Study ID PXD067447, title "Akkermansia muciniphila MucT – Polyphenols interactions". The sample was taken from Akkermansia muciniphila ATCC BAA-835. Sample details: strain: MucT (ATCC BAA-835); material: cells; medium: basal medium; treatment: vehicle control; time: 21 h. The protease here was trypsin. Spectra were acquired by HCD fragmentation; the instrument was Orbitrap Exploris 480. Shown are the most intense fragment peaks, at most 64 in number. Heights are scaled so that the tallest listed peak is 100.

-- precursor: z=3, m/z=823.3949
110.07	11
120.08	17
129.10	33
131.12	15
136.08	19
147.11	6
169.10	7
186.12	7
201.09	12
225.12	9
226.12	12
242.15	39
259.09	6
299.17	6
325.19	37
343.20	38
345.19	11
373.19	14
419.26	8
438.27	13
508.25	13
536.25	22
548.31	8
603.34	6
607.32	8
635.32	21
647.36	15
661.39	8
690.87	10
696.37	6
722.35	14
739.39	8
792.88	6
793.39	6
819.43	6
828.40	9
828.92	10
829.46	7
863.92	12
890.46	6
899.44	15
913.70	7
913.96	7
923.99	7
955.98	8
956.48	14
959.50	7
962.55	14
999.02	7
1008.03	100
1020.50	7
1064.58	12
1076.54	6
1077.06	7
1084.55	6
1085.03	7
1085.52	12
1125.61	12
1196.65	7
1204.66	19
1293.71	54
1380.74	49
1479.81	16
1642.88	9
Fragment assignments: 120.08: imm F, 129.10: y1-H2O, 136.08: imm Y, 147.11: y1, 201.09: b2, 792.88: y12^2+, 828.40: y13^2+, 863.92: y14^2+, 899.44: y15^2+, 955.98: y16^2+, 956.48: y16^2+ iso1, 1020.50: y17^2+, 1084.55: y8, 1085.03: y18^2+, 1085.52: y18^2+ iso1
Best hit: EAVEELAAAGEWQELNDRFYK (prob. 90%)
Modified residues: none
Formula: C110H162N28O37
Calculated mass: 2467.1656 Da
Bond coverage: 10 of 20
From protein: Phosphoglucomutase/phosphomannomutase alpha/beta/alpha domain I (Amuc_0155, B2ULV5)
Protein positions: 46-66
Order not shown by the fragments: E1-A2, G10-Q13, E14-Y20
Probable second peptide in the scan: LQTLPAGFYVSPAYSTLLEGSKK, 3+, precursor 824.12. Ions: 242.15: b2, 343.20: b3, 419.26: y4, 548.31: y5, 661.39: y6, 962.55: y9, 1125.61: y10, 1293.71: y12, 1380.74: y13, 1479.81: y14, 1642.88: y15